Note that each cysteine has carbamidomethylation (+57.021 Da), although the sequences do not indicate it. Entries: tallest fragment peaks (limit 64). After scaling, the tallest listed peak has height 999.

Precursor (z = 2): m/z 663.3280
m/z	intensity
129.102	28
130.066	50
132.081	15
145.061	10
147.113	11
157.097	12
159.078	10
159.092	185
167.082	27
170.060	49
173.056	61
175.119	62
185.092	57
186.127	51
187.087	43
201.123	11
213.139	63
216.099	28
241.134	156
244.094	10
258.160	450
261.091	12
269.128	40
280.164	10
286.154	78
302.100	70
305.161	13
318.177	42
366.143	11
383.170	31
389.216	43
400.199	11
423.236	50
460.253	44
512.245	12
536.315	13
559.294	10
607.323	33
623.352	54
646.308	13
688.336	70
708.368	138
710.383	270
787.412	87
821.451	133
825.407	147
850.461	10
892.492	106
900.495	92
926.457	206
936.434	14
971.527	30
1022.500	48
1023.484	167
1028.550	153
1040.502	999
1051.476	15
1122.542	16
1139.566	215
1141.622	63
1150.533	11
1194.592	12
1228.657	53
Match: WVNTDSSITFR
Confidence: 99%
Lower-ranked matches: none
Monoisotopic mass: 1324.6412 Da
Precursor error: +0.2 ppm
Matched intensity: 61%
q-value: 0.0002
Measured neutral mass: 1324.641 Da
Identified fragments:
- 159.092: imm W
- 175.119: y1
- 201.123: int SI
- 216.099: int NT
- 258.160: a2
- 286.154: b2
- 305.161: y2-NH3
- 383.170: b3-NH3
- 400.199: b3
- 423.236: y3
- 512.245: y9-NH3^2
- 536.315: y4
- 623.352: y5
- 710.383: y6
- 825.407: y7
- 926.457: y8
- 1022.500: y9-H2O
- 1023.484: y9-NH3
- 1040.502: y9
- 1122.542: y10-NH3
- 1139.566: y10

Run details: Species in the dataset: Spodoptera frugiperda and Trichoplusia ni. Conditions of this sample: strain: High Five; material: cells; extract: tryptic peptides, high pH reversed-phase prefractionated; method: MaxQuant Andromeda peak list, HCD FTMS. Protein digestion was performed with trypsin. Fragments with a clear isotope pattern were recalculated as singly charged ions.